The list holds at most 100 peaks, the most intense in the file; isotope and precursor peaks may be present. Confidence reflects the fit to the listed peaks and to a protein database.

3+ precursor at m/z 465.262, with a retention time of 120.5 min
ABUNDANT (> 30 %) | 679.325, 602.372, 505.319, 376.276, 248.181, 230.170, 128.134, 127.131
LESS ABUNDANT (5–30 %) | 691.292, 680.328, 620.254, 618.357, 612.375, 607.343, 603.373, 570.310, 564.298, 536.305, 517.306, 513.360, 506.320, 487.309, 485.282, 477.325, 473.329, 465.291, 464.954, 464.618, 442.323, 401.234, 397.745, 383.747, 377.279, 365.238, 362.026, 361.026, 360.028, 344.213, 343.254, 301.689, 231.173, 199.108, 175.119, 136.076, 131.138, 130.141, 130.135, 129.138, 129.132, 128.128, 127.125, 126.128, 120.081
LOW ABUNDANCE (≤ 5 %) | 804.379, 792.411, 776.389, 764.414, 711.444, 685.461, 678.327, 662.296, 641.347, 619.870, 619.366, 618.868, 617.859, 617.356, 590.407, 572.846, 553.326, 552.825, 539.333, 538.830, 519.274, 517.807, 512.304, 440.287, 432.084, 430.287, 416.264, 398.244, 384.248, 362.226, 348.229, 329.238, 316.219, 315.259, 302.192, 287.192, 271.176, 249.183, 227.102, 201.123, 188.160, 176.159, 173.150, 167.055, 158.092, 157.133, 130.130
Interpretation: (tmt)-NGYDLPEK(tmt) [0.99]
Mods: a TMT 6/10/11-plex tag on the N-terminus and a TMT 6/10/11-plex tag on K8 | Monoisotopic mass: 1392.7655 Da | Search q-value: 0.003 | Protein's organism: Homo sapiens | Measured neutral mass: 1392.764 Da
Peaks accounted for: 126.13 -> reporter, 127.13 -> reporter, 127.13 -> reporter, 128.13 -> reporter, 128.13 -> reporter, 129.13 -> reporter, 129.14 -> reporter, 130.13 -> reporter, 130.14 -> reporter, 130.14 -> reporter, 131.14 -> reporter, 136.08 -> Y immonium, 199.11 -> int PE-CO, 227.10 -> int PE, 230.17 -> intact tag, 231.17 -> intact tag iso1, 301.69 -> y3 2+, 302.19 -> y3 2+ iso1, 316.22 -> a1, 344.21 -> b1, 376.28 -> y1, 377.28 -> y1 iso1, 401.23 -> b2, 487.31 -> y2-H2O, 505.32 -> y2, 506.32 -> y2 iso1, 536.31 -> a3, 564.30 -> b3, 602.37 -> y3, 603.37 -> y3 iso1, 662.30 -> b4-NH3, 679.33 -> b4, 680.33 -> b4 iso1, 764.41 -> a5, 792.41 -> b5

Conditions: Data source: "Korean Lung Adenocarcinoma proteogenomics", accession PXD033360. Origin (species): Homo sapiens. Recorded for this sample: material: lung tissue; clinical group: never-smoker lung adenocarcinoma without EGFR or ALK alteration; extract: tryptic peptides, high-pH reversed-phase fraction, global proteome; fraction: 7. Digestion of the proteins employed trypsin. Fragmentation was carried out by HCD, with Q Exactive as the instrument.